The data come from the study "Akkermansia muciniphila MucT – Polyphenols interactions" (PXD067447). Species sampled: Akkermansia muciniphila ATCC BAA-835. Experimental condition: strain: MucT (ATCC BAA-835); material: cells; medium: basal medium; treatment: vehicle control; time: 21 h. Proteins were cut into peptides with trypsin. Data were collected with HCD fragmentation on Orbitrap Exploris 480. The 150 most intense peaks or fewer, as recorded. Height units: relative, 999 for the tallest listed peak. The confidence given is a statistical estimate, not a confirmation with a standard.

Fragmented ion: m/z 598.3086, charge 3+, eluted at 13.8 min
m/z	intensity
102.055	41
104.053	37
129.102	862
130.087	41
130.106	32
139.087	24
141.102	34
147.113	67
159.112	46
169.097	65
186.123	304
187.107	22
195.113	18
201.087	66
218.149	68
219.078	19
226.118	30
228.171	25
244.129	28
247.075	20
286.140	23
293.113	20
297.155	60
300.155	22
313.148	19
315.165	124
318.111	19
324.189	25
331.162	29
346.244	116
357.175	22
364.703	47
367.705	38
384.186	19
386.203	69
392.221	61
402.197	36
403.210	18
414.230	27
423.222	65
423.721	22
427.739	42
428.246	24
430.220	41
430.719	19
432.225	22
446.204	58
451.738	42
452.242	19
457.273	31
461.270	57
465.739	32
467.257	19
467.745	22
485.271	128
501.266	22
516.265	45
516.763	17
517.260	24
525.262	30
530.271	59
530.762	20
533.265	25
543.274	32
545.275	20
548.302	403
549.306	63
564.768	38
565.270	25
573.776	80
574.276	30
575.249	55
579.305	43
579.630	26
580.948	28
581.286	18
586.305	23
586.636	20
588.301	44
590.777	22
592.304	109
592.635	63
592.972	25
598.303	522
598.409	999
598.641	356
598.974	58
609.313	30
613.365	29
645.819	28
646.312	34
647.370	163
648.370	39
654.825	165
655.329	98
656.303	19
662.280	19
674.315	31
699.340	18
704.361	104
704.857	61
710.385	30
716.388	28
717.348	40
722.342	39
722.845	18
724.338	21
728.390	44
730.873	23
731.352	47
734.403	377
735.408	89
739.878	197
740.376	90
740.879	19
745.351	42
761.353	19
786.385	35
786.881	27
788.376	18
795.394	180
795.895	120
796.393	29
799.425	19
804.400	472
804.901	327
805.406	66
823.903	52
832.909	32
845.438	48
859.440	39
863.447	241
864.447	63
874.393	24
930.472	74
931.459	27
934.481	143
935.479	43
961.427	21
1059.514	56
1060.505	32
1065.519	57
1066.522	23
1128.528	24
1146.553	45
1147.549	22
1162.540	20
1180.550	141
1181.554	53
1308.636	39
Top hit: GKEAVKDMAESVSDKAK (prob. 99%)
Mods: none | Cleavages seen: 15 of 16 | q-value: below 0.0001 | Protein: Uncharacterized protein (Amuc_0883, B2UQI1) | Residues: 37-53 | Organism: Akkermansia muciniphila | Precursor neutral mass: 1791.904 Da | Order not fixed by the main ion series: G1-K2
Peak labels: 129.102 = y(1)-18 | 598.303 = precursor^3 | 804.400 = y(15)^2 | 548.302 = y(5) | 734.403 = y(7) | 598.641 = precursor^3 M+1 | 804.901 = y(15)^2 M+1 | 186.123 = b(2) | 863.447 = y(8) | 739.878 = y(14)^2 | 795.394 = y(15)-18^2 | 654.825 = y(12)^2 | 647.370 = y(6) | 934.481 = y(9) | 1180.550 = y(11) | 485.271 = b(5) | 315.165 = b(3) | 795.895 = y(15)-18^2 M+1 | 346.244 = y(3) | 592.304 = precursor-18^3 | 704.361 = y(13)^2 | 655.329 = y(12)^2 M+1 | 740.376 = y(14)^2 M+1 | 735.408 = y(7) M+1 | 573.776 = b(11)^2 | 930.472 = b(9) | 386.203 = b(4) | 218.149 = y(2) | 147.113 = y(1) | 201.087 = internal EA | 805.406 = y(15)^2 M+2 | 169.097 = b(2)-17 | 423.222 = y(8)-18^2 | 592.635 = precursor-18^3 M+1 | 864.447 = y(8) M+1 | 549.306 = y(5) M+1 | 704.857 = y(13)^2 M+1 | 297.155 = b(3)-18 | 446.204 = internal KDMA | 598.974 = precursor^3 M+2 | 1065.519 = y(10) | 461.270 = y(4) | 1059.514 = b(10) | 1181.554 = y(11) M+1 | 823.903 = b(16)^2 | 845.438 = y(8)-18 | 364.703 = b(7)^2 | 159.112 = internal SV-28 | 1146.553 = b(11) | 728.390 = b(7) | 935.479 = y(9) M+1 | 102.055 = imm(E) | 430.220 = b(8)^2 | 130.087 = y(1)-17 | 648.370 = y(6) M+1 | 859.440 = b(8) | 1308.636 = y(12) | 367.705 = y(7)^2 | 564.768 = b(11)-18^2 | 104.053 = imm(M) | 402.197 = internal SDKA | 646.312 = y(12)-17^2 | 130.106 = y(1)-18 M+1 | 465.739 = b(9)^2 | 457.273 = a(5) | 574.276 = b(11)^2 M+1 | 710.385 = b(7)-18 | 796.393 = y(15)-18^2 M+2 | 331.162 = internal SDK | 613.365 = b(6) | 244.129 = internal KD | 645.819 = y(12)-18^2 | 716.388 = y(7)-18 | 228.171 = internal VK | 565.270 = b(11)-18^2 M+1 | 533.265 = y(10)^2 | 324.189 = y(6)^2 | 592.972 = precursor-18^3 M+2 | 1128.528 = b(11)-18 | 428.246 = internal KEAV | 1066.522 = y(10) M+1 | 730.873 = y(14)-18^2 | 300.155 = internal EAV | 432.225 = y(8)^2 | 590.777 = y(11)^2 | 467.745 = y(9)^2 | 187.107 = internal SV | 423.721 = y(8)-18^2 M+1 | 1147.549 = b(11) M+1 | 724.338 = b(14)^2 | 1162.540 = y(11)-18 | 247.075 = internal DM | 430.719 = b(8)^2 M+1 | 313.148 = internal SDK-18 | 467.257 = b(5)-18 | 219.078 = internal DM-28 | 318.111 = internal DMA | 740.879 = y(14)^2 M+2